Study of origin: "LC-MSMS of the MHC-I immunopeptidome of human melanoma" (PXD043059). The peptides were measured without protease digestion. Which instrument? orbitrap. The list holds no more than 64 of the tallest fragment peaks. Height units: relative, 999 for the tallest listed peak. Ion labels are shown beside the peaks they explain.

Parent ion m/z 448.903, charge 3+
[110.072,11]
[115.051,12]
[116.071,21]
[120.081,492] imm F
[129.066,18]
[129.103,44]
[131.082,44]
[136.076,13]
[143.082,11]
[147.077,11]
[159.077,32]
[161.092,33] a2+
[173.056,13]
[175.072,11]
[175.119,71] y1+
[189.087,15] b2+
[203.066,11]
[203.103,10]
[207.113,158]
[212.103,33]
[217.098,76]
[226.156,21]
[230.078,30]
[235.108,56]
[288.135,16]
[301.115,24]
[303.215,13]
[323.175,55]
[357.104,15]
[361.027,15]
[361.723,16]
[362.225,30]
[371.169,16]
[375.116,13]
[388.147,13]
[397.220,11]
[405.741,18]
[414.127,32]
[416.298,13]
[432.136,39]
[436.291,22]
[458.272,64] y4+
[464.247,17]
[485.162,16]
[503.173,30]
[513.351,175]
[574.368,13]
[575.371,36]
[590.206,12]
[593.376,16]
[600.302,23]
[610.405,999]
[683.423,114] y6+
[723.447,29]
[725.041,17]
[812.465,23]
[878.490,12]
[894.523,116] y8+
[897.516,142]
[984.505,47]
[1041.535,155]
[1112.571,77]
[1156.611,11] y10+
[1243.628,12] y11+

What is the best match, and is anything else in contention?
TSFDPNPKPVSR
Estimated probability: 0.98